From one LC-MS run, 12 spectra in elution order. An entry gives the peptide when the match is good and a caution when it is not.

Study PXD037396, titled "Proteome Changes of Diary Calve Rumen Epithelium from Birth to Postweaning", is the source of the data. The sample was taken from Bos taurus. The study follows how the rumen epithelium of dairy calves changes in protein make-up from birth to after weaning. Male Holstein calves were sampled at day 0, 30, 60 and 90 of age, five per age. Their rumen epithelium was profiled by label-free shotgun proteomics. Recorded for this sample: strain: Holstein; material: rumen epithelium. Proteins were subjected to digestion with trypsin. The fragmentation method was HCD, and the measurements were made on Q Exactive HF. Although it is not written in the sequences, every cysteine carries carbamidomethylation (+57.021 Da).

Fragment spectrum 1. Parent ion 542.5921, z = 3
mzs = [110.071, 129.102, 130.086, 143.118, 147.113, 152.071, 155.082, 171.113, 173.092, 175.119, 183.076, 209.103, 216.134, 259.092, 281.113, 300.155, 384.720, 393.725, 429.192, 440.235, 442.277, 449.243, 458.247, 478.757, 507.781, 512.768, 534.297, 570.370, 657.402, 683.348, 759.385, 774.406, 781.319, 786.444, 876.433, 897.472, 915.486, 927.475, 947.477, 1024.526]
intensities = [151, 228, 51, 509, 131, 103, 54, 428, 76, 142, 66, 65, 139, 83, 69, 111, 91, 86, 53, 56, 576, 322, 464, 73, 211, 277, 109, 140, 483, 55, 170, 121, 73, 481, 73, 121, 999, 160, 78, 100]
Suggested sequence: EAGSEGAPPAPEEEKK (strong, 90%)
Modifications: none; Chemical formula: C68H108N18O28; Bond coverage: 4 of 15; Protein match: Hypoxia up-regulated protein 1 (HYOU1, A0A3Q1MJM1); Organism: Bos taurus; Stretches of unproven order: E1-A7, P9-A10, P11-K15
Ion assignments: y1 = 147.113; y6 = 759.385; y8 = 927.475; y9 = 1024.526; y9^2 = 512.768; y1-18 = 129.102; y1-17 = 130.086; b2-18 = 183.076; a2 = 173.092
Likely interfering peptide: AVEESKPGLR (2+), giving b2 = 171.113; y1 = 175.119; b3 = 300.155; y4 = 442.277; y5 = 570.370; y6 = 657.402; y7 = 786.444; y8 = 915.486

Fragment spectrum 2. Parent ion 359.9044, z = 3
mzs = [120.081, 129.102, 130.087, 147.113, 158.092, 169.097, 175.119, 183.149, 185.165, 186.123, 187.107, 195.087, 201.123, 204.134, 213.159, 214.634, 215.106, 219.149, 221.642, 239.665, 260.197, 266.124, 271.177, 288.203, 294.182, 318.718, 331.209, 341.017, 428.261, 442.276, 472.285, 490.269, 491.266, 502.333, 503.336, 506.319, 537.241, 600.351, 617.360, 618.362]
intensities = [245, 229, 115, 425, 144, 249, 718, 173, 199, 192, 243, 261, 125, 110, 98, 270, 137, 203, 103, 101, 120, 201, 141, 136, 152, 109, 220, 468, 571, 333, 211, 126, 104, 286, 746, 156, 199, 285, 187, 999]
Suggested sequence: RRPILPIGR (strong, 90%)
Modifications: none; Chemical formula: C48H88N18O10; Bond coverage: 2 of 8; Protein match: Gasdermin C (GSDMC, Q2KJ26); Organism: Bos taurus; Stretches of unproven order: R1-L5, P6-G8
Ion assignments: y1 = 175.119; y4 = 442.276; y4^2 = 221.642; b5^2 = 318.718; y1-17 = 158.092; b4-17 = 506.319

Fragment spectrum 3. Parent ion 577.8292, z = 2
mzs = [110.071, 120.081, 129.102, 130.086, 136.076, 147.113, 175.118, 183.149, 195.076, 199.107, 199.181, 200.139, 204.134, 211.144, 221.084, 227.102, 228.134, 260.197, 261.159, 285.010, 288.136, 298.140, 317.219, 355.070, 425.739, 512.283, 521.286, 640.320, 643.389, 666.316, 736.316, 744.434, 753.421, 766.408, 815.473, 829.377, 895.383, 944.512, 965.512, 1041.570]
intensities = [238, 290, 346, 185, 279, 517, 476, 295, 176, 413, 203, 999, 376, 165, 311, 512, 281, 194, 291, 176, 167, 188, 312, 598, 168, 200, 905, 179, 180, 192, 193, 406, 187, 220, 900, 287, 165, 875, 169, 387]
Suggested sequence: IPEATQQVLR (very strong, 99%)
Modifications: none; Chemical formula: C50H87N15O16; Bond coverage: 7 of 9; Protein match: tissue kallikrein (KLK14, A0AAA9SDM5); Organism: Bos taurus; Stretches of unproven order: Q7-L9
Ion assignments: y1 = 175.118; y5 = 643.389; y6 = 744.434; y7 = 815.473; y8 = 944.512; y9 = 1041.570; y9^2 = 521.286; b2 = 211.144; b6 = 640.320; y9-18^2 = 512.283; a2 = 183.149; int. PEA = 298.140

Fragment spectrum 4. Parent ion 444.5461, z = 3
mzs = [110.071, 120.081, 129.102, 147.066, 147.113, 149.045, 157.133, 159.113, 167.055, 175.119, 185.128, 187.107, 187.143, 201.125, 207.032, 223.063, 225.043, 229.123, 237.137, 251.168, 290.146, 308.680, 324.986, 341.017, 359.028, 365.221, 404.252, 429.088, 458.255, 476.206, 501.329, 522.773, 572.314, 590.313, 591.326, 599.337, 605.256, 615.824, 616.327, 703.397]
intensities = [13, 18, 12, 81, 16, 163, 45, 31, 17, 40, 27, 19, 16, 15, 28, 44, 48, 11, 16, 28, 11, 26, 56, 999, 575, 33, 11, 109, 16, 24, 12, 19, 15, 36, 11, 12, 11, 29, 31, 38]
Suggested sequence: VHIEFTEGEDR (strong, 90%)
Modifications: none; Chemical formula: C57H86N16O21; Bond coverage: 5 of 10; Protein match: Vigilin (HDLBP, A0A3Q1NND0); Organism: Bos taurus; Stretches of unproven order: V1-H2, I3-T6, G8-E9
Ion assignments: y1 = 175.119; y2 = 290.146; y4 = 476.206; y5 = 605.256; b2 = 237.137; Imm-H = 110.071; Imm-F = 120.081

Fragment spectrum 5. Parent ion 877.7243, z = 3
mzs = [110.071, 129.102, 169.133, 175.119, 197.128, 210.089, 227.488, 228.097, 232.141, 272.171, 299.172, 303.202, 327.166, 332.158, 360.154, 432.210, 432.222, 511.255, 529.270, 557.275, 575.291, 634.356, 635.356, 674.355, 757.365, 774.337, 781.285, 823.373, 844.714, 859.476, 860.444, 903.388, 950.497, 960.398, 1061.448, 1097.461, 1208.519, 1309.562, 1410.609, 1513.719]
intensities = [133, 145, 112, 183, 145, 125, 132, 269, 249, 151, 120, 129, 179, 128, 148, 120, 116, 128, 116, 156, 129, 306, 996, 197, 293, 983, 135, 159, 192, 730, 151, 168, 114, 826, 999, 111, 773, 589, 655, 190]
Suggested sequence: VPFDAATLHTSTAMAAQHGM[+15.9949]DDDGR (weak, 55%)
Ion assignments: y1 = 175.119; y2 = 232.141; y7 = 781.285; b2 = 197.128; a2 = 169.133; Imm-H = 110.071
Likely interfering peptide: ASSVTTFTGEPNMCPR (2+), giving y2 = 272.171; y6 = 774.337; y8 = 960.398; y9 = 1061.448; y10 = 1208.519; y11 = 1309.562; y12 = 1410.609

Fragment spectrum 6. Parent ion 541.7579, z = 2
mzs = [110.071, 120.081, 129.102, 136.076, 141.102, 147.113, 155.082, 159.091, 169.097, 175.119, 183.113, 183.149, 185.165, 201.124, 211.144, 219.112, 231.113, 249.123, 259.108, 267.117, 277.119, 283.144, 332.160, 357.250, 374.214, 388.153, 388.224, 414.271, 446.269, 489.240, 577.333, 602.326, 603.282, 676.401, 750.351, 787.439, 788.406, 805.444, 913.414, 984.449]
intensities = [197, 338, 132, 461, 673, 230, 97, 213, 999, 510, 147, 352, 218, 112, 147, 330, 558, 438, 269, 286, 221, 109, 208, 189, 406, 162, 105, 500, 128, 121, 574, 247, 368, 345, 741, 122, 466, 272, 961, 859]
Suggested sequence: YMWVDNVR (very strong, 98%)
Modifications: none; Chemical formula: C49H71N13O13S; Bond coverage: 4 of 7; Protein match: Scavenger receptor cysteine-rich type 1 protein M130 (CD163, P85521); Organism: Bos taurus; Stretches of unproven order: Y1-M2, V4-D5, N6-V7
Ion assignments: y1 = 175.119; y3 = 388.224; y5 = 602.326; y6 = 788.406; a2 = 267.117; Imm-Y = 136.076; Imm-W = 159.091
Likely interfering peptide: EFEVYGPIK (2+), giving y1 = 147.113; b2 = 277.119; y3 = 357.250; y4 = 414.271; y5 = 577.333; y6 = 676.401; y7 = 805.444

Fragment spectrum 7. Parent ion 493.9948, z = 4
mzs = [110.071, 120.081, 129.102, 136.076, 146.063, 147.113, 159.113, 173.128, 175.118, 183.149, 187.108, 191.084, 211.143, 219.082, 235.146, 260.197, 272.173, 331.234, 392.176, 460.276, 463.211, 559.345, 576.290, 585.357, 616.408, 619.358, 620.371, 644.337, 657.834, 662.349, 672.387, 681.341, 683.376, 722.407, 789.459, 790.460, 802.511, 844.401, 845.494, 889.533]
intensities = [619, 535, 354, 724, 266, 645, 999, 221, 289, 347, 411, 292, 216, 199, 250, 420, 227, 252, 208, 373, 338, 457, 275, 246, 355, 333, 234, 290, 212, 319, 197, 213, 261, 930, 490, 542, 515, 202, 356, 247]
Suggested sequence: MSVFGHSMGGHGALICALK (strong, 90%)
Modifications: only the fixed ones; Chemical formula: C85H137N25O23S3; Bond coverage: 6 of 18; Protein match: S-formylglutathione hydrolase (ESD, Q08E20); Organism: Bos taurus; Stretches of unproven order: M1-S2, V3-H6, S7-H11, G12-C16
Ion assignments: y1 = 147.113; y2 = 260.197; y3 = 331.234; y8 = 845.494; y13^2 = 657.834; b2 = 219.082; y1-18 = 129.102; a2 = 191.084; Imm-H = 110.071; Imm-F = 120.081

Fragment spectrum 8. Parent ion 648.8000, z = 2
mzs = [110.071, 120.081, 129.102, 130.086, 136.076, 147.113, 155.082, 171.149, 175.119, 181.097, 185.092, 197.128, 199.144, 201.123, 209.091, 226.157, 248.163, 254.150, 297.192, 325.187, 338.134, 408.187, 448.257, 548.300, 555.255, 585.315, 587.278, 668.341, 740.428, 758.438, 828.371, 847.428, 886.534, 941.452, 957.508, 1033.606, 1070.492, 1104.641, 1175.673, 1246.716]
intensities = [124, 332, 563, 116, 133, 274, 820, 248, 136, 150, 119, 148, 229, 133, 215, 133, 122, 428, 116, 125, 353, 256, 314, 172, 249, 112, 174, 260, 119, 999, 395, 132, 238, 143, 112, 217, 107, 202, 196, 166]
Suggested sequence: EPELCLFCTK (very strong, 99%)
Modifications: only the fixed ones; Chemical formula: C56H89N13O18S2; Bond coverage: 8 of 9; Protein match: Interleukin-1 (IL36A, A0AAA9TVE5); Organism: Bos taurus; Stretches of unproven order: E1-P2
Ion assignments: y1 = 147.113; y2 = 248.163; y3 = 408.187; y4 = 555.255; y5 = 668.341; y6 = 828.371; y7 = 941.452; y8 = 1070.492; y1-18 = 129.102; y1-17 = 130.086; b2-18 = 209.091; b3-18 = 338.134; Imm-F = 120.081

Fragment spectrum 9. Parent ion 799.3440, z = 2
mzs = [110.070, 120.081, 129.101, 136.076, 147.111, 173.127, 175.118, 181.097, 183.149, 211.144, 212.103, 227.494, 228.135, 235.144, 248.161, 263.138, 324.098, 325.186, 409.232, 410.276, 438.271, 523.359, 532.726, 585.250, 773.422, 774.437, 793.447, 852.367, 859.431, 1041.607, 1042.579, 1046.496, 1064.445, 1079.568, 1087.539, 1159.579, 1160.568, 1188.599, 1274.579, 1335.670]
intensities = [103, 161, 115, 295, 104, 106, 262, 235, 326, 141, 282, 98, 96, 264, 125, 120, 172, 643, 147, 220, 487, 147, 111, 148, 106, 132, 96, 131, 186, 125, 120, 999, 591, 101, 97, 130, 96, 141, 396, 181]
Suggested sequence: YCPIPDMLCESGR (strong, 90%)
Modifications: only the fixed ones; Chemical formula: C66H104N18O22S3; Bond coverage: 4 of 12; Protein match: Peroxisomal bifunctional enzyme (EHHADH, A0AAA9SND8); Organism: Bos taurus; Stretches of unproven order: Y1-C2, P3-I4, P5-D6, M7-G12
Ion assignments: y1 = 175.118; y7 = 852.367; y9 = 1064.445; y9^2 = 532.726; y11 = 1274.579; b2 = 324.098; Imm-Y = 136.076
Likely interfering peptide: IPNLLPEGSVDVDTK (2+), giving y1 = 147.111; b2 = 211.144; y2 = 248.161; b3 = 325.186; b4 = 438.271; y10 = 1046.496; y11 = 1159.579

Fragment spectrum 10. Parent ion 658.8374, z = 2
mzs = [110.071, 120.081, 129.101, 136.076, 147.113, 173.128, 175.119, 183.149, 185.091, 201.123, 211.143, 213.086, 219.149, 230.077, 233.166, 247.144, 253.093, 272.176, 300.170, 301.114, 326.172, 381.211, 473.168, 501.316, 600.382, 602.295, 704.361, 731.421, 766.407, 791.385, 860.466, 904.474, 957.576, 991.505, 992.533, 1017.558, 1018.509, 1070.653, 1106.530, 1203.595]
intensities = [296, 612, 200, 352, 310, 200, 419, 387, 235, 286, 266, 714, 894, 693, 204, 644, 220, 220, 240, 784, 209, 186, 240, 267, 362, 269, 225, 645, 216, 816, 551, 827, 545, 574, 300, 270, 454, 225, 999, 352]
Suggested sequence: LPDMEMVINVR (very strong, 99%)
Modifications: none; Chemical formula: C56H97N15O17S2; Bond coverage: 8 of 10; Protein match: Protein O-glucosyltransferase 1 (POGLUT1, Q5E9Q1); Organism: Bos taurus; Stretches of unproven order: I8-V10
Ion assignments: y1 = 175.119; y4 = 501.316; y5 = 600.382; y6 = 731.421; y7 = 860.466; y8 = 991.505; y9 = 1106.530; y10 = 1203.595; y10^2 = 602.295; b2 = 211.143; b3 = 326.172; a2 = 183.149; int. PDME = 473.168

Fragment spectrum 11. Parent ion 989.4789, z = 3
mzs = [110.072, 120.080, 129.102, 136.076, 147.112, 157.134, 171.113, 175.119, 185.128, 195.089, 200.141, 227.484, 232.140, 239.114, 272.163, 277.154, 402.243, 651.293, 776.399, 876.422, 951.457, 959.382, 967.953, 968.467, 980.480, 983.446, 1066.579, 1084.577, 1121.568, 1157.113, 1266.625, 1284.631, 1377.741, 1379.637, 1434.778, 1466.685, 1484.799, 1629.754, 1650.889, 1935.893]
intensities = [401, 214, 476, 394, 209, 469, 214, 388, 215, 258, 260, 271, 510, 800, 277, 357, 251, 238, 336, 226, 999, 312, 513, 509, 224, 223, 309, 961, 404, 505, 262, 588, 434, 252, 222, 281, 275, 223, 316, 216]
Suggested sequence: IGTYTGPLQHGIVYSGGSSDTVCDLLGAK (strong, 90%)
Modifications: only the fixed ones; Chemical formula: C129H204N34O44S; Bond coverage: 8 of 28; Protein match: Cytosolic purine 5'-nucleotidase (NT5C2, O46411); Organism: Bos taurus; Stretches of unproven order: I1-G2, T5-V13, G16-V22, C23-A28
Ion assignments: y1 = 147.112; y7 = 776.399; y14 = 1379.637; y15 = 1466.685; y16 = 1629.754; y25^2 = 1266.625; b2 = 171.113; b3 = 272.163; y1-18 = 129.102; y2-18 = 200.141; Imm-H = 110.072; Imm-Y = 136.076

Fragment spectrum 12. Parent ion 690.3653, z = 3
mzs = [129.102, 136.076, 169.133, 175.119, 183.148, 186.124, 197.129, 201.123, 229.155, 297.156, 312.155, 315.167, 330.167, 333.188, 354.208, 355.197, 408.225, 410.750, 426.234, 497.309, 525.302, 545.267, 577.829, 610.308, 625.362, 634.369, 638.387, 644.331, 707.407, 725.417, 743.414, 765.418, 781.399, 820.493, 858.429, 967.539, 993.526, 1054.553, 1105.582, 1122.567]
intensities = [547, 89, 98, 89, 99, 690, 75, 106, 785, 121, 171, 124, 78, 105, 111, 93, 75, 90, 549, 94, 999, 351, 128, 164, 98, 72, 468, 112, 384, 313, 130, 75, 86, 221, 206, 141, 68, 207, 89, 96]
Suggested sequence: VASESISLEVPVDVVPDSAR (strong, 90%)
Modifications: none; Chemical formula: C89H149N23O33; Bond coverage: 6 of 19; Protein match: Alpha-2-macroglobulin like 1 (A2ML1, F1MB32); Organism: Bos taurus; Stretches of unproven order: V1-V10, P11-V12, D13-V14, P16-D17, S18-A19
Ion assignments: y1 = 175.119; y3 = 333.188; y5 = 545.267; y6 = 644.331; y8 = 858.429; y10 = 1054.553